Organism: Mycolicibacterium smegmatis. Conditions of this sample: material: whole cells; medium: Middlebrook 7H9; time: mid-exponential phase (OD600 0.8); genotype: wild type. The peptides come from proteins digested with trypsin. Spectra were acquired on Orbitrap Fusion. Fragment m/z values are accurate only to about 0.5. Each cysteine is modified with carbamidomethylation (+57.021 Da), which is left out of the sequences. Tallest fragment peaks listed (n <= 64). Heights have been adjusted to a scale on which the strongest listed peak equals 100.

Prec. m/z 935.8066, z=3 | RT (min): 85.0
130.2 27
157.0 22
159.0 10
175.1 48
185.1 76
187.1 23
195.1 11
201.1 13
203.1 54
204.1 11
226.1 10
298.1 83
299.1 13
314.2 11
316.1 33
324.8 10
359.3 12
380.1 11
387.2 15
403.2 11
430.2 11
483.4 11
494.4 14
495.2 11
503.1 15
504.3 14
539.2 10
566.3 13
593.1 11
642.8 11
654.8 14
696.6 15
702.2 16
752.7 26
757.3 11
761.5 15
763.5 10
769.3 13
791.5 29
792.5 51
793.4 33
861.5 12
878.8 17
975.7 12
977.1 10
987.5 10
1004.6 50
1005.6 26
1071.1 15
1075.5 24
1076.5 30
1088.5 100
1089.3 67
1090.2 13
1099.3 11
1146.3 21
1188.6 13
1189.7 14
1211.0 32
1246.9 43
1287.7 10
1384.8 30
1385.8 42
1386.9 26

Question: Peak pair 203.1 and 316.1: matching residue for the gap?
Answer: The gap amounts to 113.0; the matching residue is leucine or isoleucine (L/I) at residue mass 113.1.

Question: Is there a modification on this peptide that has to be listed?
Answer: Negative.

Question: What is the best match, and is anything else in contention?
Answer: {"TTIAEDPQADLEHPVIAPDGGALAFTR": "99%"}

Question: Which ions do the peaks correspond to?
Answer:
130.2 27 ?
157.0 22 y1-H2O
159.0 10 ?
175.1 48 y1
185.1 76 b2-H2O
187.1 23 ?
195.1 11 ?
201.1 13 ?
203.1 54 b2
204.1 11 ?
226.1 10 ?
298.1 83 b3-H2O
299.1 13 ?
314.2 11 ?
316.1 33 b3
324.8 10 ?
359.3 12 a4
380.1 11 ?
387.2 15 b4
403.2 11 ?
430.2 11 ?
483.4 11 ?
494.4 14 y4
495.2 11 ?
503.1 15 ?
504.3 14 ?
539.2 10 ?
566.3 13 ?
593.1 11 ?
642.8 11 ?
654.8 14 ?
696.6 15 ?
702.2 16 ?
752.7 26 ?
757.3 11 ?
761.5 15 y15 2+
763.5 10 ?
769.3 13 ?
791.5 29 ?
792.5 51 y8
793.4 33 y8 13C
861.5 12 ?
878.8 17 ?
975.7 12 y19 2+
977.1 10 ?
987.5 10 y10-NH3
1004.6 50 y10
1005.6 26 y10 13C
1071.1 15 ?
1075.5 24 y11
1076.5 30 ?
1088.5 100 y21 2+
1089.3 67 ?
1090.2 13 ?
1099.3 11 ?
1146.3 21 ?
1188.6 13 y12
1189.7 14 ?
1211.0 32 ?
1246.9 43 ?
1287.7 10 y13
1384.8 30 y14
1385.8 42 ?
1386.9 26 ?

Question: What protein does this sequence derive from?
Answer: Peptidase S9, prolyl oligopeptidase (MSMEG_4633, A0R158), residues 241 to 267.

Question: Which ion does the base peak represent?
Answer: The identity of the m/z 1088.5 peak is y21 2+: the last 21 residues (PQADLEHPVIAPDGGALAFTR), charge 2+.

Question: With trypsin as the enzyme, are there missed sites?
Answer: It has none.